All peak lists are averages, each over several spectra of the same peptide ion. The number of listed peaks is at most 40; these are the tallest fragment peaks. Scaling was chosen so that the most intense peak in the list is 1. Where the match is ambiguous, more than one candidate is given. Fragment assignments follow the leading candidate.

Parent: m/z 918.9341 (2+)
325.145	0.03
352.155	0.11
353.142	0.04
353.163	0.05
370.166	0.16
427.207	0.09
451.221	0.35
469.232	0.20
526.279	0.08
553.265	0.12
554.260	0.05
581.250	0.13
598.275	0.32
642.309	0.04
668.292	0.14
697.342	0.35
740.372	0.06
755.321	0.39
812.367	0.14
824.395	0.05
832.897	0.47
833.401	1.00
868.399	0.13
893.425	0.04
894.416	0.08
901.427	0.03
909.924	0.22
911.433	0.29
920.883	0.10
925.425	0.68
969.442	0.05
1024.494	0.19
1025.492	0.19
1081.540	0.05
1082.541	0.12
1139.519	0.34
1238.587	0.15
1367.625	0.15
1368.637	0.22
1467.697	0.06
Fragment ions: 553.27 y5, 668.29 y6, 755.32 y7, 868.40 y8, 925.43 y9, 1024.49 y10, 1139.52 y11, 1238.59 y12, 1367.63 y13, 832.90 y16(2+), 969.44 b10, 353.14 b4-H2O, 581.25 b6-H2O, 894.42 b9-H2O, 909.92 parent-H2O(2+), 427.21 internal PTVE, 526.28 internal PTVEV, 554.26 y5 iso1, 1025.49 y10 iso1, 1368.64 y13 iso1
Best candidate: GN(+0.98)PTVEVDVGLSDGSYAR (prob. 0.99)
PTMs: deamidation on N2; Calculated monoisotopic mass: 1835.8537 Da; Bonds covered: 10 of 17; Protein's organism: Zea mays; Residues whose order the peaks leave open: G1-N2, P3-V5, G14-R18

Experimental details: In terms of species, the sample is from Zea mays. Fragmentation method: CID.